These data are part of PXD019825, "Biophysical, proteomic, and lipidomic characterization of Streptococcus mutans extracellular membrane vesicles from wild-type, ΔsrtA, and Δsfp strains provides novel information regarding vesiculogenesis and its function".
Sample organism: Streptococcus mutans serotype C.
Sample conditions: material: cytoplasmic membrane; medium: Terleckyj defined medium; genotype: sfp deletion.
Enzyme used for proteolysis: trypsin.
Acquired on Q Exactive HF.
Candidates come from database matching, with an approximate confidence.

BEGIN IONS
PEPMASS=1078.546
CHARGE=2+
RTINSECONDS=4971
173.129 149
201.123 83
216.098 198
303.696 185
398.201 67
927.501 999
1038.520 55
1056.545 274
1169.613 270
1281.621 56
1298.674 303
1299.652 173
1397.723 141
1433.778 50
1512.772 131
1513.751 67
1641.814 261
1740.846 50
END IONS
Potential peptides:
* SISQVEDVELEPSLGNGGLGR: 90%
Calculated mass: 2155.0757 Da
Explained intensity: 87%
Cleavages seen: 9 of 20
Protein's organism: Streptococcus mutans
Neutral mass: 2155.077 Da
Interpreted peaks:
ion	m/z
y10	927.50
y11	1056.55
y12	1169.61
y13	1298.67
y14	1397.72
y15	1512.77
y16	1641.81
y17	1740.85
b2	201.12
y11-H2O	1038.52
y13-NH3	1281.62
b4-H2O	398.20
a2	173.13
int. SQ	216.10